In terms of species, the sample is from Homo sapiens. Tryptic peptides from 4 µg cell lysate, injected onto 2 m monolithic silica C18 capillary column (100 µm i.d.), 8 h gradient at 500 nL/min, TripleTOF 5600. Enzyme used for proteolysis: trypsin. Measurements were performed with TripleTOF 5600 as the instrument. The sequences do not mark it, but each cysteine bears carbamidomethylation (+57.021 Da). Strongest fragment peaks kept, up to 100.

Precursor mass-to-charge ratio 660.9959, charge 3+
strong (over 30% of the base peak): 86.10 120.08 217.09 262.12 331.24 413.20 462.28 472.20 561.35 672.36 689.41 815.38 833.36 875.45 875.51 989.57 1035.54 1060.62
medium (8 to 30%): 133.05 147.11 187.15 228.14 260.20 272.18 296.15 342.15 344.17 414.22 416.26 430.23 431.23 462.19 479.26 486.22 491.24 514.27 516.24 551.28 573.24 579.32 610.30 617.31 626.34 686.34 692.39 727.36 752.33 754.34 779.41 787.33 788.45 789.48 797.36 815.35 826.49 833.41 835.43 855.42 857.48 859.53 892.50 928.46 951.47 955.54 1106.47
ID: ITECLSELCSVQVMALK
Probability: 99%
Close rivals: none in contention
PTMs: only the fixed ones | Chemical formula: C83H145N21O28S3 | Monoisotopic mass: 1979.9730 Da | Intensity explained: 36% | Cleavages seen: 10 of 16 | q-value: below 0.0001 | Protein match: Transportin-3 (TNPO3, Q9Y5L0) | Residues: 577-593 | Protein's organism: Homo sapiens | Precursor neutral mass: 1979.966 Da
Matched peaks: Imm-L/I (86.10) | Imm-C(cam) (133.05) | y(1) (147.11) | a(2) (187.15) | y(2) (260.20) | y(3) (331.24) | y(4) (462.28) | b(4)-H2O (486.22) | y(5) (561.35) | b(5) (617.31) | y(6) (689.41) | b(7)-H2O (815.35) | b(7) (833.36) | y(8) (875.51) | b(8)-H2O (928.46) | y(9) (1035.54)